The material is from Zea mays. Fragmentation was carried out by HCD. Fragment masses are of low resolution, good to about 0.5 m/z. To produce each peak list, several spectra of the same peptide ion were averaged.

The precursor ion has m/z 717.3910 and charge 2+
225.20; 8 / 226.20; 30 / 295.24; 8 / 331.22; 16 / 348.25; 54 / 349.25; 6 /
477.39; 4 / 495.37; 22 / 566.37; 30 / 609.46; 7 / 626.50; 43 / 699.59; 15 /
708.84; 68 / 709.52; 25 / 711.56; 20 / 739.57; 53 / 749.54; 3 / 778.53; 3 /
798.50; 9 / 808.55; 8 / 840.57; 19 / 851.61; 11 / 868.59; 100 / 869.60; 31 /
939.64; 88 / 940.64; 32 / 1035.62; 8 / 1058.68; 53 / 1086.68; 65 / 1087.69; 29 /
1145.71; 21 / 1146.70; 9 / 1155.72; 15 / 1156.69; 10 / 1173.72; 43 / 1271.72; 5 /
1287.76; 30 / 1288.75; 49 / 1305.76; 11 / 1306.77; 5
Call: RIENLIEAFSNK (0.99)
Elemental formula: C63H104N18O20 | Monoisotopic mass: 1432.7674 Da | Stretches of unproven order: R1-E3, N4-L5
Fragment matches:
348.25,y3
566.37,y5
808.55,y7
1035.62,y9
626.50,b5
739.57,b6
868.59,b7
939.64,b8
1086.68,b9
1173.72,b10
1287.76,b11
331.22,y3-NH3
477.39,y4-H2O
609.46,b5-NH3
851.61,b7-NH3
1155.72,b10-H2O
711.56,a6
840.57,a7
1145.71,a10
495.37,y4 or b4-H2O
708.84,precursor-H2O++
869.60,b7 isotope
940.64,b8 isotope
1087.69,b9 isotope